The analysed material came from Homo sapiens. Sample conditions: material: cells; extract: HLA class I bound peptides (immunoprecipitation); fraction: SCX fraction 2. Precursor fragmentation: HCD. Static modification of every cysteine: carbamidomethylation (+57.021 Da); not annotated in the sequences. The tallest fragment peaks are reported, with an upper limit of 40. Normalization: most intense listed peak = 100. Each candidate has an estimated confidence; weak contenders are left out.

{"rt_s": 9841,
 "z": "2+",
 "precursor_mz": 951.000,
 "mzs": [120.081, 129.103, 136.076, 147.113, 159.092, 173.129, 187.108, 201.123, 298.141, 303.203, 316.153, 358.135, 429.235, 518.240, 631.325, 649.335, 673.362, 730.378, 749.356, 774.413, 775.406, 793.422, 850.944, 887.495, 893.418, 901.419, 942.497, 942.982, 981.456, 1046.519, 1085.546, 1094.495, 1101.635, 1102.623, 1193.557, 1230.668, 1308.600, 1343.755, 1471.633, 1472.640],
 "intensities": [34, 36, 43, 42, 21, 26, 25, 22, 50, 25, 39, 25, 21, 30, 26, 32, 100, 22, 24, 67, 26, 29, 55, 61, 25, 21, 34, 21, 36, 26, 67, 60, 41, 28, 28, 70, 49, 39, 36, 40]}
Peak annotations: 147.11 [y1], 673.36 [y6], 774.41 [y7], 887.50 [y8], 1101.64 [y10], 1230.67 [y11], 1343.76 [y12], 793.42 [y14(2+)], 850.94 [y15(2+)], 201.12 [b2], 316.15 [b3], 901.42 [b8], 129.10 [y1-18], 298.14 [b3-18], 173.13 [a2], 942.50 [prec-17(2+)], 358.14 [int N[Deamidated]NQ]
ID: SLN[Deamidated]NQIETLLTPEGSRK [confident, 98%]
Molecular formula: C80H137N23O30 | Monoisotopic mass: 1899.9902 Da | From protein: Collagen alpha-2(I) chain (COL1A2, P08123) | Protein's organism: Homo sapiens | Measured neutral mass: 1899.985 Da | Stretches of unproven order: S1-L2, N4-Q5, P12-R16